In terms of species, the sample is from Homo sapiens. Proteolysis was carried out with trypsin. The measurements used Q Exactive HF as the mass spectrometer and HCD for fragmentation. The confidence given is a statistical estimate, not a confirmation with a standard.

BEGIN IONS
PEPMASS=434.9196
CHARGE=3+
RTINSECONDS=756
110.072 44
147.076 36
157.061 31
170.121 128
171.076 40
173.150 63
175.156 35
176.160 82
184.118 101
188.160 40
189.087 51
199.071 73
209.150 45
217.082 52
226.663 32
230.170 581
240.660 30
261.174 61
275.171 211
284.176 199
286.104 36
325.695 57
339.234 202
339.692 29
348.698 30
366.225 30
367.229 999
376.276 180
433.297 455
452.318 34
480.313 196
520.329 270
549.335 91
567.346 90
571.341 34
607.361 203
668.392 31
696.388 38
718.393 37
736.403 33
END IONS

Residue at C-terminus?
That is lysine (K).

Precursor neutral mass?
1301.737 Da = 3 × (m/z − 1.00728).

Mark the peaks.
376.276 -> y1 +K(+229.16), 433.297 -> y2 +G, 520.329 -> y3 +S, 607.361 -> y4 +S, 736.403 -> y5 +E, 367.229 -> b1 +(+229.16)-H, 184.118 -> b1++, 480.313 -> b2 +L, 240.660 -> b2++, 567.346 -> b3 +S, 284.176 -> b3++, 696.388 -> b4 +E, 348.698 -> b4++, 718.393 -> y5-H2O, 549.335 -> b3-H2O, 275.171 -> b3-H2O++, 339.692 -> b4-H2O++, 339.234 -> a1, 452.318 -> a2, 668.392 -> a4, 189.087 -> internal SE-CO, 199.071 -> internal SE-H2O, 217.082 -> internal SE, 110.072 -> immonium H, 230.170 -> cleaved tag

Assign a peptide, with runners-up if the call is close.
1. (+229.16)-HLSESSGK(+229.16) (99%)